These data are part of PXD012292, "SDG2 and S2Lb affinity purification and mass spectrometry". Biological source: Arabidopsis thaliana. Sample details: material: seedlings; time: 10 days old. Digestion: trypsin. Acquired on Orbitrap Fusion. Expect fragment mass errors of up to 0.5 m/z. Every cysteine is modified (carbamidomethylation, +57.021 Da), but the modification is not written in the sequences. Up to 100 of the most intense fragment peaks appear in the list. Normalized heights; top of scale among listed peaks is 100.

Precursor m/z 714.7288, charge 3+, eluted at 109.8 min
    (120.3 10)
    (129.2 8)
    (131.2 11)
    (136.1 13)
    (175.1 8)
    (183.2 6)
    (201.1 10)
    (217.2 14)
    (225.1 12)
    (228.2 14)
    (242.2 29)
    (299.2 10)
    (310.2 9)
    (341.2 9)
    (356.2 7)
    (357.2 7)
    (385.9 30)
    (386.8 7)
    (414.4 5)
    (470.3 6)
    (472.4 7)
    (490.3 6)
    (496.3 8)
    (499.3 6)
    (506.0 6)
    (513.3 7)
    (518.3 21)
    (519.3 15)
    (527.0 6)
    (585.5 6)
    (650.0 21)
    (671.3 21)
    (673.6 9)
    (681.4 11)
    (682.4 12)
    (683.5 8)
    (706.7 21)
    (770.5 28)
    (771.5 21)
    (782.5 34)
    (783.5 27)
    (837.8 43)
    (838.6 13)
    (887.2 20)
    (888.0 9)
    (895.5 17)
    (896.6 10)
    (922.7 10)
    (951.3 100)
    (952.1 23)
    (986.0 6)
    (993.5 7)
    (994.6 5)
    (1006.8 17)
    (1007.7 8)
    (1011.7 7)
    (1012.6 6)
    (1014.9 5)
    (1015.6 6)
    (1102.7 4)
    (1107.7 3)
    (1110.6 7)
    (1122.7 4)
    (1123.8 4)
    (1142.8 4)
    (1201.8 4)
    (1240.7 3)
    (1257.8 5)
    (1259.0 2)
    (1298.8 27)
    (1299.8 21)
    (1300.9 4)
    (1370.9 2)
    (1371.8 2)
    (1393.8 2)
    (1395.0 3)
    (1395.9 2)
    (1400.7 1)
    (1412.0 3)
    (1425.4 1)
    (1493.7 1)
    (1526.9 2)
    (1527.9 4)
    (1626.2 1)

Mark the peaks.
472.4 = y8^2 | 1201.8 = y10 +EE | 1298.8 = y11 +P | 650.0 = y11^2 | 1412.0 = y12 +L | 706.7 = y12^2 | 1526.9 = y13 +D | 837.8 = y14^2 +F | 887.2 = y15^2 +V | 922.7 = y16^2 +A | 951.3 = y17^2 +G | 1014.9 = y18^2 +Q | 242.2 = b2 +IQ | 299.2 = b3 +G | 129.2 = y1-H2O | 1393.8 = y12-H2O | 225.1 = b2-NH3 | 527.0 = b10-H2O^2 | 120.3 = imm. F | 1299.8 = y11 iso1

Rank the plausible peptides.
1) IQGAVFDLPEEIAKELLEK, high

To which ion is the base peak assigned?
m/z 951.3 is identified as y17^2, representing the last 17 residues (GAVFDLPEEIAKELLEK), charge 2+.

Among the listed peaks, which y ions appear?
y8, y10, y11, y12, y13, y14, y15, y16, y17 and y18.

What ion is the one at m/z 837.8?
m/z 837.8 = y14^2; the last 14 residues (FDLPEEIAKELLEK), charge 2+.